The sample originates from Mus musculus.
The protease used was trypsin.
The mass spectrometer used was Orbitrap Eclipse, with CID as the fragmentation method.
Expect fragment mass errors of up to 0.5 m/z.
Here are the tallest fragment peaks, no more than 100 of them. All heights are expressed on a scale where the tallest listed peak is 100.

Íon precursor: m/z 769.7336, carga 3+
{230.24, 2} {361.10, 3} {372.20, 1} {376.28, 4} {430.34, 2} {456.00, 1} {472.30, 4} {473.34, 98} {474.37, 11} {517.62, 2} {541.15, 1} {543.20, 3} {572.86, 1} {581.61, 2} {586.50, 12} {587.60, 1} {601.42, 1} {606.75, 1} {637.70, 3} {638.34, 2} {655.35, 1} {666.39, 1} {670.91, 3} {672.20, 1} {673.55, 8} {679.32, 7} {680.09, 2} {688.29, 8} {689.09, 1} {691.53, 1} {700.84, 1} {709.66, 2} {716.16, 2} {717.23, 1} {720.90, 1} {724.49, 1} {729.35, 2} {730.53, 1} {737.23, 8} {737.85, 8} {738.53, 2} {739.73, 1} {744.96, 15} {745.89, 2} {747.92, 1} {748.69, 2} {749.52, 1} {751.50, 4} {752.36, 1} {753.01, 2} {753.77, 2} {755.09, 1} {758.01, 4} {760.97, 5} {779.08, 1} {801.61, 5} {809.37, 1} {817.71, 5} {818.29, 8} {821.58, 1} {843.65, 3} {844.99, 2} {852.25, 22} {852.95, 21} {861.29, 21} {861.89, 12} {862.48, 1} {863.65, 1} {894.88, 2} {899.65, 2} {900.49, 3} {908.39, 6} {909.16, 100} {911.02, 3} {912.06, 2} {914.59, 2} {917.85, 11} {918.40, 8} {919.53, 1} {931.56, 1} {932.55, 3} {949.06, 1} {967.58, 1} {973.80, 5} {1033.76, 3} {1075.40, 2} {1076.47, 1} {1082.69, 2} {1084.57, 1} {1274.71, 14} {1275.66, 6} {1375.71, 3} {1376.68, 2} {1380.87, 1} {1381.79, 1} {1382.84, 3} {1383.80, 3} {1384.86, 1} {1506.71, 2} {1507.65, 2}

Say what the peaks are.
y1 (376.28); y3 (586.50); y4 (673.55); y5 (801.61); y7 (1033.76); y11^2 (753.01); b10 (1274.71); b11 (1375.71); b12 (1506.71); b13^2 (818.29); b14^2 (861.29); b12-H2O^2 (744.96); b3 or y2 (473.34); b11^2 or y10^2 (688.29); b15-H2O^2 or y14-H2O^2 (909.16); y14^2 or b15^2 (917.85); y3+i (587.60); b10+i (1275.66); b11+i (1376.68); b12+i (1507.65)

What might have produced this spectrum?
[TMT6plex]-AATENSENDITMQSLPK[TMT6plex]
Estimated confidence: 98%
Other possibilities: none

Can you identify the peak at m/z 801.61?
The signal at m/z 801.61 corresponds to y5, namely the last 5 residues (QSLPK), charge 1+.

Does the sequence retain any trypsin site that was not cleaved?
No site was missed.